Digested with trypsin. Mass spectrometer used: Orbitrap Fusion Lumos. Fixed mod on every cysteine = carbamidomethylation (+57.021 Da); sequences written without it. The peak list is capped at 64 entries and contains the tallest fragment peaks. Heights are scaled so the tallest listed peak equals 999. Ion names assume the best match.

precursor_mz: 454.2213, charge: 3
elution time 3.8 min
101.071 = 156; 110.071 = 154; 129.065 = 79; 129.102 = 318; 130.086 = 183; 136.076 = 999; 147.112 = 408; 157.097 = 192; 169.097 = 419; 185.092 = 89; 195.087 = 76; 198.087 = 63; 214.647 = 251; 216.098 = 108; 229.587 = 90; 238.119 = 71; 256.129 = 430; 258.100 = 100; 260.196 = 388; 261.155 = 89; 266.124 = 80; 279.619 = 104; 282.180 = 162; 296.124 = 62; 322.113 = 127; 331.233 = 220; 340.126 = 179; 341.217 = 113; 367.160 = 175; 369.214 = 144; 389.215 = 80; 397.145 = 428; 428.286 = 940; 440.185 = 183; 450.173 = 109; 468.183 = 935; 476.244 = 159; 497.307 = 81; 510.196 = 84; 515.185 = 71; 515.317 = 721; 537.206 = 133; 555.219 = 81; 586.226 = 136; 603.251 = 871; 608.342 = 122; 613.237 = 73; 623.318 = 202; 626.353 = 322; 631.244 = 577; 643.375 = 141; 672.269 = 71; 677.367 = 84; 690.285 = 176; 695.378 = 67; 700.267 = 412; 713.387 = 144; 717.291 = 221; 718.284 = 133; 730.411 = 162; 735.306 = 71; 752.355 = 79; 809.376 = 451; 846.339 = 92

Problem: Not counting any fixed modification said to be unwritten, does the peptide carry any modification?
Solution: No, there is none to report.

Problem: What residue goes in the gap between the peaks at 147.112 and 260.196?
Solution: That is a gap of 113.084, so it matches leucine or isoleucine (L/I) (residue mass 113.084).

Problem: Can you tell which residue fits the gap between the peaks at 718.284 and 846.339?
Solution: The interval measures 128.055 and matches glutamine (Q), residue mass 128.059.

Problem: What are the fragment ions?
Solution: 147.112 = y1 +K; 260.196 = y2 +I; 331.233 = y3 +A; 428.286 = y4 +P; 214.647 = y4 2+; 515.317 = y5 +S; 643.375 = y6 +Q; 730.411 = y7 +S; 340.126 = b3 +SDH; 397.145 = b4 +G; 468.183 = b5 +A; 631.244 = b6 +Y; 718.284 = b7 +S; 846.339 = b8 +Q; 129.102 = y1-H2O; 130.086 = y1-NH3; 497.307 = y5-H2O; 626.353 = y6-NH3; 713.387 = y7-NH3; 322.113 = b3-H2O; 450.173 = b5-H2O; 613.237 = b6-H2O; 700.267 = b7-H2O; 440.185 = a5; 603.251 = a6; 690.285 = a7; 129.065 = int(GA); 157.097 = int(SP-CO); 169.097 = int(PA); 185.092 = int(SP); 195.087 = int(HG); 198.087 = int(SQ-H2O); 216.098 = int(SQ); 238.119 = int(SPA-H2O); 256.129 = int(SPA); 266.124 = int(HGA); 282.180 = int(PAI); 369.214 = int(SPAI); 101.071 = Q immonium; 110.071 = H immonium; 136.076 = Y immonium

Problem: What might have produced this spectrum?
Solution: SDHGAYSQSPAIK (99%)